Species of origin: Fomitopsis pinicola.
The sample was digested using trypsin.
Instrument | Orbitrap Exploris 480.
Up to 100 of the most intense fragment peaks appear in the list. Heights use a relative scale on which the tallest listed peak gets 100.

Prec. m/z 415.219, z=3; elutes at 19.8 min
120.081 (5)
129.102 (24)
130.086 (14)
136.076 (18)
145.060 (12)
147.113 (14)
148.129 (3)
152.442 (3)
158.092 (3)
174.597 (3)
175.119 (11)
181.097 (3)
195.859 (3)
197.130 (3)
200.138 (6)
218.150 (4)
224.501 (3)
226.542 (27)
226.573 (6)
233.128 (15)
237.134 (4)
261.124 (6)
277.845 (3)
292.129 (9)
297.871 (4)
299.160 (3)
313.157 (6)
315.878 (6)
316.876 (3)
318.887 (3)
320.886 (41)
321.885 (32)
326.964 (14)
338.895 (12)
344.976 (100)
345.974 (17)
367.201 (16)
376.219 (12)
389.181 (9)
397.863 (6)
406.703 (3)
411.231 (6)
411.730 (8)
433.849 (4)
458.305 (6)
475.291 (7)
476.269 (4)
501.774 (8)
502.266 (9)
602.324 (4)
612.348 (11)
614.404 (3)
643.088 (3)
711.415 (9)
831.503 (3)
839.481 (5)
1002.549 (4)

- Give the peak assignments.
  129.10 = y1-18 | 136.08 = imm. Y | 367.20 = y10^3+ | 130.09 = y1-17 | 147.11 = y1 | 376.22 = y4 | 145.06 = b2 | 612.35 = y6 | 711.42 = y7 | 389.18 = internal-PYQ | 501.77 = y9^2+ | 411.73 = y8-17^2+ | 475.29 = y5 | 411.23 = y8-18^2+ | 200.14 = y2-18 | 839.48 = y8 | 218.15 = y2 | 1002.55 = y9

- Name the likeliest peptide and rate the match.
  GSPYQVHVSAAK, probability 0.99